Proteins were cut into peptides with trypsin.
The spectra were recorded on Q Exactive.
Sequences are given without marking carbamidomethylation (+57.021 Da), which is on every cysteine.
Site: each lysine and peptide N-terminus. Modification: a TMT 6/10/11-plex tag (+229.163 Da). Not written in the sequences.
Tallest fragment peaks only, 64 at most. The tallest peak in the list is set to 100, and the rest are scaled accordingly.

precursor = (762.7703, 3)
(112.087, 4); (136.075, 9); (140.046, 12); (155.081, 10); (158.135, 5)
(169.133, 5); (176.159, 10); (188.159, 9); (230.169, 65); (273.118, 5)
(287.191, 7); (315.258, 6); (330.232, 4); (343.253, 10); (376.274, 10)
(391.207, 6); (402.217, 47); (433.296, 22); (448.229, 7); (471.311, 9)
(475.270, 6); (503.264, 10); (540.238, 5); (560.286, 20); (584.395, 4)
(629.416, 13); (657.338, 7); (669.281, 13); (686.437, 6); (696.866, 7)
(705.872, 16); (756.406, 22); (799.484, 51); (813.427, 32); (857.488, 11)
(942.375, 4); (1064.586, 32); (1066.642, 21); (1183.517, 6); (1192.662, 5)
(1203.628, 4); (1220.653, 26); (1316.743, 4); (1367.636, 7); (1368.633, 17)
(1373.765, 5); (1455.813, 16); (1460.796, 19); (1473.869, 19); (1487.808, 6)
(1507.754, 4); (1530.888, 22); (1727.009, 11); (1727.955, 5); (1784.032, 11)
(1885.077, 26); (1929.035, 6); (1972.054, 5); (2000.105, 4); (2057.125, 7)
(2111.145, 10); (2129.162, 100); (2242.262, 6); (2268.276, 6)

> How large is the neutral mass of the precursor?
2285.289 Da = 3 × (m/z − 1.00728).

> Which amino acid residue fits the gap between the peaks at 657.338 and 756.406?
Subtraction gives 99.068, which matches the residue mass of valine (V) (99.068).

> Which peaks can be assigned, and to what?
230.169 is whole tag; 799.484 is y6+; 402.217 is b2+; 813.427 is b7+; 1220.653 is b11+; 1885.077 is y18+; 433.296 is y2+; 1530.888 is y14+; 756.406 is b6+; 1066.642 is y9+; 560.286 is b4+; 1473.869 is y13+; 629.416 is y4+; 1784.032 is y17+; 1727.009 is y16+; 376.274 is y1+; 503.264 is b3+; 155.081 is int. GP; 287.191 is b1+; 657.338 is b5+; 1487.808 is b14+; 686.437 is y5+; 475.270 is a3+; 1192.662 is a11+; 1203.628 is b11-NH3+; 2000.105 is y19+; 112.087 is immonium R-NH3

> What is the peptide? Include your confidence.
GDTGPVGPPGRPGLP[+15.9949]GPVGK (90%)

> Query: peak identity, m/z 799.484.
The peak at m/z 799.484 is assigned to y6+, which represents the last 6 residues (PGPVGK), charge 1+.

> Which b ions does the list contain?
b1, b2, b3, b4, b5, b6, b7, b11 and b14.

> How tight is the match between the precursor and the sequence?
We calculate m/z 762.7705, so the error is -0.3 ppm.

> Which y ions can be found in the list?
y1, y2, y4, y5, y6, y9, y13, y14, y16, y17, y18 and y19.